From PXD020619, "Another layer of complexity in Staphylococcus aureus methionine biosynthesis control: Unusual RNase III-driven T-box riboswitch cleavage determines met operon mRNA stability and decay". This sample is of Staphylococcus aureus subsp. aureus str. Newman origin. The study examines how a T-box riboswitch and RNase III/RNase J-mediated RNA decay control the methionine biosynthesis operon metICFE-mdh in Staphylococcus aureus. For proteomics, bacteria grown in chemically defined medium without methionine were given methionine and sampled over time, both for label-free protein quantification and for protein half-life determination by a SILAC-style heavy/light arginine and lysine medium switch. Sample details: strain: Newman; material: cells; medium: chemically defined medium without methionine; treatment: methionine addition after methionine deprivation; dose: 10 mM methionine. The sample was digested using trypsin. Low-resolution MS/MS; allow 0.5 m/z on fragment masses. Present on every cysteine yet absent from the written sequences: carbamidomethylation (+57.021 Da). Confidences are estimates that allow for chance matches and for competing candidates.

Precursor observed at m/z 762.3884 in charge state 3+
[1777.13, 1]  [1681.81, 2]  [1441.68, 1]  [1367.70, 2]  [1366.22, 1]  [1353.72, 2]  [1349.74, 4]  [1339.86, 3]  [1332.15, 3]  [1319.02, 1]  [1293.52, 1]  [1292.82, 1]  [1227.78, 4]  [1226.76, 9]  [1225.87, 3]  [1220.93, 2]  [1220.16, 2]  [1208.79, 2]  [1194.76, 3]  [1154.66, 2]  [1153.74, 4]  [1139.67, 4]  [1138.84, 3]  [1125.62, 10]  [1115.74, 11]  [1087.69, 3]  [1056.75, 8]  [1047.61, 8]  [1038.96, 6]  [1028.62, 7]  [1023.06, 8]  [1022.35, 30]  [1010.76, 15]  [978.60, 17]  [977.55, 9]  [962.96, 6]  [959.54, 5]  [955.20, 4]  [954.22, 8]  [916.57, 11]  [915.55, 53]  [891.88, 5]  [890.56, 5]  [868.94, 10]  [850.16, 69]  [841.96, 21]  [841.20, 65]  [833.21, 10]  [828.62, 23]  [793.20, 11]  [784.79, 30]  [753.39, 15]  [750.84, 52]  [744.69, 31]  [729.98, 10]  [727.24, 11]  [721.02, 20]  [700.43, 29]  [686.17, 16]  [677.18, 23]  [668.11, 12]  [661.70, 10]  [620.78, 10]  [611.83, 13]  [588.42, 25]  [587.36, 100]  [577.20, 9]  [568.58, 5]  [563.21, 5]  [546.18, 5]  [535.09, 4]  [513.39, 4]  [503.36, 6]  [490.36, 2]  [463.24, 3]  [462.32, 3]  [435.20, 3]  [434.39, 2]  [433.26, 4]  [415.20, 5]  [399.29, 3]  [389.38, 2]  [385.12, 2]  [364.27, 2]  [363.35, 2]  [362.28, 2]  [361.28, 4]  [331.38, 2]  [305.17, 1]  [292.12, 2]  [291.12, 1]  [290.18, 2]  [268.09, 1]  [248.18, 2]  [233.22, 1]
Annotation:
361.28  y3
364.27  b3-NH3
462.32  b4-H2O
463.24  b4-NH3
490.36  y4
587.36  y5
588.42  y5 isotope
620.78  b11-H2O++ or b11-NH3++
677.18  b12-H2O++
686.17  b12++
700.43  y6
744.69  y13-H2O++
753.39  y13++
793.20  b14++
828.62  y7
841.20  b15-H2O++
850.16  b15++
915.55  y8
916.57  y8 isotope
962.96  b17++
1010.76  y18++
1028.62  y9
1115.74  y10
1226.76  y11-NH3
1227.78  y11-NH3 isotope
Leading candidate: QHDVKGDVYQSLSQLPESVR, probability 0.99
Mods: none | Elemental formula: C98H157N29O34 | Calculated mass: 2284.1448 Da | Intensity explained: 55% | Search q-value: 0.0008 | Organism: Staphylococcus aureus | Neutral mass: 2284.143 Da